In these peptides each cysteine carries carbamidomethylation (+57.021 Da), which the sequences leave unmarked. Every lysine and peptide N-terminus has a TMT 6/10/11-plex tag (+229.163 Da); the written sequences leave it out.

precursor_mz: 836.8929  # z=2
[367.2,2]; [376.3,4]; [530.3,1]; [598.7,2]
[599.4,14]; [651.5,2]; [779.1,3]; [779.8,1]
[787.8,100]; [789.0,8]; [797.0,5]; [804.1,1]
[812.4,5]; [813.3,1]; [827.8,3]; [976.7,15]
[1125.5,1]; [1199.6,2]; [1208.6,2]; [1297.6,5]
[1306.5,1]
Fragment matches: {"376.3": "y1+ +K", "651.5": "y3+ +CD", "976.7": "y6+ +PVE", "530.3": "b2+ +HY", "1297.6": "b8+", "1125.5": "y7-H2O+", "1208.6": "y8-H3PO4+", "599.4": "b3-H3PO4+", "1199.6": "b8-H3PO4+", "787.8": "p-H3PO4++", "827.8": "p-H2O++"}
Candidate: HYS[+79.9663]PVECDK
Probability correct: 0.99
Other possibilities: none found
Mods: phosphorylation on S3
Elemental formula: C64[13C]8H112N15[15N]2O24PS
Calculated mass: 1671.7734 Da
Share of listed intensity explained: 84%
Bond coverage: 4 of 8
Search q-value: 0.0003
Residues the ladder does not order: H1-Y2, P4-E6, C7-D8

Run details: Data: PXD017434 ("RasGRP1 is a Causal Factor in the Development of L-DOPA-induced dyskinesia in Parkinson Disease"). In terms of species, the sample is from Mus musculus. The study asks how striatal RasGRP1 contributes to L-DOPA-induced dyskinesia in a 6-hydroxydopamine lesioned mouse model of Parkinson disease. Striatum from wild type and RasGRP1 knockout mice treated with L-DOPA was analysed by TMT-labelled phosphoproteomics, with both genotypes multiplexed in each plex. Sample conditions: material: striatum; treatment: L-DOPA; extract: phosphopeptide enrichment (Fe-NTA). Proteins were proteolysed with trypsin. The spectra come from Orbitrap Fusion, and fragmentation was by CID. Low-resolution MS/MS; allow 0.5 m/z on fragment masses.